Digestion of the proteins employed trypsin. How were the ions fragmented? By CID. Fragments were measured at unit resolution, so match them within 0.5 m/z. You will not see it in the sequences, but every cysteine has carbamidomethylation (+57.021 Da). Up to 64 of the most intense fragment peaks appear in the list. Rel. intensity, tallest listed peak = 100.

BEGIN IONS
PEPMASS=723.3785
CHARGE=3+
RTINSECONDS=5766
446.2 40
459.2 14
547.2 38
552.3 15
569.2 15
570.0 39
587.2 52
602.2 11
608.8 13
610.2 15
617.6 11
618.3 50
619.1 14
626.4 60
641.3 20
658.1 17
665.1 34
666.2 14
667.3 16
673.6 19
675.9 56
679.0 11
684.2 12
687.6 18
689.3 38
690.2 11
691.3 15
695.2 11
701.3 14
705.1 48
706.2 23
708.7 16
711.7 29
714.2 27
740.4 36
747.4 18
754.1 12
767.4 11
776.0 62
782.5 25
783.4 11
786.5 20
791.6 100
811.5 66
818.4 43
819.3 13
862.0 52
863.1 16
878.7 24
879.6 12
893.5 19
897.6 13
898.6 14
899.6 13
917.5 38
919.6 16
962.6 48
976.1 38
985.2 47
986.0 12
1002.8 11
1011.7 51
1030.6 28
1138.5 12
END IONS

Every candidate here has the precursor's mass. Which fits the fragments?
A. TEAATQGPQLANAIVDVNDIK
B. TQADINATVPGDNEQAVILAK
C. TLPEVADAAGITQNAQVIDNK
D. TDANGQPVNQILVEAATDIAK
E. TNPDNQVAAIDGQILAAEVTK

Answer: D

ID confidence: 99%
Annotation:
791.6	y15²⁺
811.5	b16²⁺
776.0	b15²⁺
626.4	b12²⁺
675.9	b13²⁺
862.0	b17²⁺
587.2	b6
1011.7	b20²⁺
618.3	y6
818.4	y8
446.2	y4
570.0	b11²⁺
976.1	b19²⁺
547.2	y5
917.5	y9
689.3	y7
740.4	b14²⁺
1030.6	y10
919.6	b18²⁺
569.2	b6-H2O
459.2	b5 or y9²⁺
619.1	y6 M+1
819.3	y8 M+1
1138.5	b11
684.2	b7
690.2	y7 M+1